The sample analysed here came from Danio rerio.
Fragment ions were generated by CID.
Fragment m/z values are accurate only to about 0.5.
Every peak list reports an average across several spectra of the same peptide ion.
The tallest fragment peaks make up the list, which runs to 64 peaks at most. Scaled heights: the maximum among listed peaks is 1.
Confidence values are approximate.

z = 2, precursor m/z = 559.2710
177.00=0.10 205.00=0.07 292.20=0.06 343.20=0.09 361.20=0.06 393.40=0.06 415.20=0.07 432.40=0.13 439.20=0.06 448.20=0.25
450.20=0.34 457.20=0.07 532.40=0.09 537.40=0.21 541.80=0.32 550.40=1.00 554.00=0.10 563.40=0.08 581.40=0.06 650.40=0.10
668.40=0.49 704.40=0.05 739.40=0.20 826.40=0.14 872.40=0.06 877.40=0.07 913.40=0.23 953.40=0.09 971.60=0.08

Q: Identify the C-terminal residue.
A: Lysine, i.e. K.

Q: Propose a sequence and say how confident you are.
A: GFSSAMSGFVK (very strong, 99%)

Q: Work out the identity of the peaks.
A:
- 177.00: a2+
- 205.00: b2+
- 292.20: b3+
- 361.20: b4-H2O+
- 393.40: y3+
- 432.40: y4-H2O+ or b5-H2O+
- 448.20: y9-H2O++
- 450.20: y4+ or b5+
- 457.20: y9++
- 537.40: y5+
- 550.40: prec-H2O++
- 563.40: b6-H2O+
- 581.40: b6+
- 650.40: y6-H2O+ or b7-H2O+
- 668.40: y6+
- 739.40: y7+
- 826.40: y8+
- 872.40: b9+
- 913.40: y9+
- 953.40: b10-H2O+
- 971.60: b10+

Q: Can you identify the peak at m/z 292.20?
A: For m/z 292.20, the assignment is b3+: the first 3 residues (GFS), charge 1+.

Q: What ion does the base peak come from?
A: The peak at m/z 550.40 is the ion prec-H2O++, which here means the whole peptide after loss of water.

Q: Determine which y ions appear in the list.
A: y3, y5, y6, y7, y8 and y9.